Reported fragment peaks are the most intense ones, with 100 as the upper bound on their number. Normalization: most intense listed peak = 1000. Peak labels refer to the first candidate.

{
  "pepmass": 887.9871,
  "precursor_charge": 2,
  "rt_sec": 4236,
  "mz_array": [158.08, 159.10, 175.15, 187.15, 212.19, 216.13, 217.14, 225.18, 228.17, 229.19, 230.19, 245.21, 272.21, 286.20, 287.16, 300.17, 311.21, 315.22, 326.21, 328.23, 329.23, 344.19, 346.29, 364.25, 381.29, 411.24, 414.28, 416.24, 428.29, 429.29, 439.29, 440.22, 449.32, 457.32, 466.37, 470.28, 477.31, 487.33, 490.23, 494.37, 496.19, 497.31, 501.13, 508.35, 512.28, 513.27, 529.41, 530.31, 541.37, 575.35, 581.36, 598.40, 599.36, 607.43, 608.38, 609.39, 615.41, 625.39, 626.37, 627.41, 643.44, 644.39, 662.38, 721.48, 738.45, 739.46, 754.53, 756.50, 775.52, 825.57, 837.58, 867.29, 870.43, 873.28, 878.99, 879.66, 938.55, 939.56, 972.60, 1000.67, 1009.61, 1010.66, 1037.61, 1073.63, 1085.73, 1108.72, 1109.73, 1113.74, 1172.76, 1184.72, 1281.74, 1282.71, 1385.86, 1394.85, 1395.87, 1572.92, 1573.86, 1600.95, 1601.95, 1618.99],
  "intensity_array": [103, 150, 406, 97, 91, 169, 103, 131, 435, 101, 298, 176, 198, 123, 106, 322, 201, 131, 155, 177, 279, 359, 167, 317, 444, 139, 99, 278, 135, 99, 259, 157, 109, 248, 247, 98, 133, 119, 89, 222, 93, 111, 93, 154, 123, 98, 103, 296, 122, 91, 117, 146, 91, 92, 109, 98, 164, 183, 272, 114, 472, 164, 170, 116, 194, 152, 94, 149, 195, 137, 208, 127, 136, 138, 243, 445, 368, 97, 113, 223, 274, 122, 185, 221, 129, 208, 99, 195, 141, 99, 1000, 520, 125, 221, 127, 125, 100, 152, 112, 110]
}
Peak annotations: 175.15 y_1 | 575.35 y_6 | 662.38 y_7 | 775.52 y_8 | 938.55 y_9 | 1037.61 y_10 | 1184.72 y_11 | 1281.74 y_12 | 1394.85 y_13 | 225.18 b_2 | 381.29 b_3 | 494.37 b_4 | 738.45 b_6 | 837.58 b_7 | 1000.67 b_8 | 1113.74 b_9 | 1385.86 b_12 | 1600.95 b_15 | 228.17 y_2-18 | 286.20 y_3-17 | 487.33 y_5-17 | 364.25 b_3-17 | 477.31 b_4-17 | 721.48 b_6-17 | 466.37 a_4 | 1085.73 a_9 | 1172.76 a_10 | 878.99 parent-18^2 | 939.56 y_9 isotope | 1282.71 y_12 isotope | 1395.87 y_13 isotope | 1601.95 b_15 isotope
Call: [-17.0265]-QLRIPFVYISANSGAR
P(correct): 0.99
Molecular formula: C81H127N23O22
Error: +4.0 ppm
Explained intensity: 40%
Cleavages seen: 11 of 15
Protein: Acetyl-CoA carboxylase, putative (Tb08.10K10.720, Q57YR7)
Protein positions: 1556-1571
Neutral mass: 1773.960 Da
Order not shown by the fragments: Q1-L2, A11-N12, S13-A15

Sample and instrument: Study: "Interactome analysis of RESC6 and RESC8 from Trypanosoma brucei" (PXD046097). The biological source of the sample is Trypanosoma brucei. Sample conditions: strain: procyclic form 29-13; material: mitochondrial extract; extract: streptavidin pulldown of biotinylated proteins; genotype: parental (no TurboID). Enzyme: trypsin. Spectra were acquired by HCD fragmentation; the instrument was Orbitrap Fusion Lumos. Fragments were measured at unit resolution, so match them within 0.5 m/z.